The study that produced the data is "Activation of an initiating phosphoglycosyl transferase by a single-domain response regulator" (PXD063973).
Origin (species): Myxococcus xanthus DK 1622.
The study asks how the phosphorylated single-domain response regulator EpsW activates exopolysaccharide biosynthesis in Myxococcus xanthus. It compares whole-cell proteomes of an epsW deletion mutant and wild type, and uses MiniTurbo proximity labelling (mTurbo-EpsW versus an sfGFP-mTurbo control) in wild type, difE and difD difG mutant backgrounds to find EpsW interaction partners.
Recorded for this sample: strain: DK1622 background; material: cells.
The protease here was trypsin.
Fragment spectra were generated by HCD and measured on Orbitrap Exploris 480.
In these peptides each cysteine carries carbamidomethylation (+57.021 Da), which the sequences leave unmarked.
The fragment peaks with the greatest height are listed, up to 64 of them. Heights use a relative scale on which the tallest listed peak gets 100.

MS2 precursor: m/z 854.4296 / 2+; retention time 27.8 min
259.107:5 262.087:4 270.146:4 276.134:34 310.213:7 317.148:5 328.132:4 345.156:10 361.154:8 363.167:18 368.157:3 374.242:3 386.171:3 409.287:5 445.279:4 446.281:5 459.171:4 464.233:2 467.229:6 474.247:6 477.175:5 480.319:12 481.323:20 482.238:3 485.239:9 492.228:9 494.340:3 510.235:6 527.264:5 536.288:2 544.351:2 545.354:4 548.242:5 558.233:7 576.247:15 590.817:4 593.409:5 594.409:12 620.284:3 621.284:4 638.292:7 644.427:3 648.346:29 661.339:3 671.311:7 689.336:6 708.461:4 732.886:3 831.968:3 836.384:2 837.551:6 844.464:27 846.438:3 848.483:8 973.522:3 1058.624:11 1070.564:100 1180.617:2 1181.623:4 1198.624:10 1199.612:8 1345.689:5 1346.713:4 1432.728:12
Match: FQSFQPEPVPFTQR
Conf.: 99%
Other contenders: n/a
Modified residues: none; Theoretical neutral mass: 1706.8417 Da; Error: +1.8 ppm; Matched intensity: 51%; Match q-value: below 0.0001; Protein match: von Willebrand factor type A domain protein (MXAN_0776, Q1DE81); Location: 328-341; Taxon: Myxococcus xanthus; Precursor neutral mass: 1706.845 Da
Fragment matches: 259.11 = b2-NH3 | 276.13 = b2 | 345.16 = b3-H2O | 363.17 = b3 | 482.24 = a4 | 492.23 = b4-H2O | 510.24 = b4 | 620.28 = b5-H2O | 638.29 = b5 | 648.35 = y5 | 844.46 = y7 | 1070.56 = y9 | 1180.62 = y10-H2O | 1198.62 = y10 | 1345.69 = y11 | 1432.73 = y12